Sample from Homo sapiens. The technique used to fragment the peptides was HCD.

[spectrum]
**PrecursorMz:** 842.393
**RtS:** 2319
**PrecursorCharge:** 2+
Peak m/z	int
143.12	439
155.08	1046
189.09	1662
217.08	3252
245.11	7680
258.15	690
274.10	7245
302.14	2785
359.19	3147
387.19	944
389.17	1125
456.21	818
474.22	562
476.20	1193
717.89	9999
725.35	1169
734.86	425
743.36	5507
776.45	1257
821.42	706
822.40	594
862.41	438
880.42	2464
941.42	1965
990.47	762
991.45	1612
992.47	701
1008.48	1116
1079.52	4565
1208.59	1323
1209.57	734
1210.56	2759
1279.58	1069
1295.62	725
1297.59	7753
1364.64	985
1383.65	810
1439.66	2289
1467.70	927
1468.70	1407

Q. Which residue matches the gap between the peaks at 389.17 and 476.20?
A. Gap: 87.03 | Match: serine (S) | Residue mass: 87.03

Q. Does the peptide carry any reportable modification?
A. The answer is no.

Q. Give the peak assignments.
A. 1297.59 = y13, 245.11 = y2, 274.10 = b3, 743.36 = y8, 1079.52 = y11, 217.08 = b2, 359.19 = a4, 302.14 = y3, 1210.56 = y12, 880.42 = y9, 1439.66 = b15, 941.42 = b9, 189.09 = a2, 991.45 = y10-NH3, 1468.70 = y15 iso1, 1208.59 = b12, 476.20 = y5, 725.35 = y8-H2O, 389.17 = y4, 1008.48 = y10, 1279.58 = y13-H2O, 155.08 = int PG, 1364.64 = b14-H2O, 387.19 = b4, 1467.70 = y15, 456.21 = b5-H2O, 990.47 = y10-H2O, 1295.62 = b13, 258.15 = int GLS, 474.22 = b5, 862.41 = y9-H2O

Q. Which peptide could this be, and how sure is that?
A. SEGLSMAQHPGLSSGPE [99%]

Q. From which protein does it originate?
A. rRNA methyltransferase 1, mitochondrial (MRM1, Q6IN84), residues 330 to 346.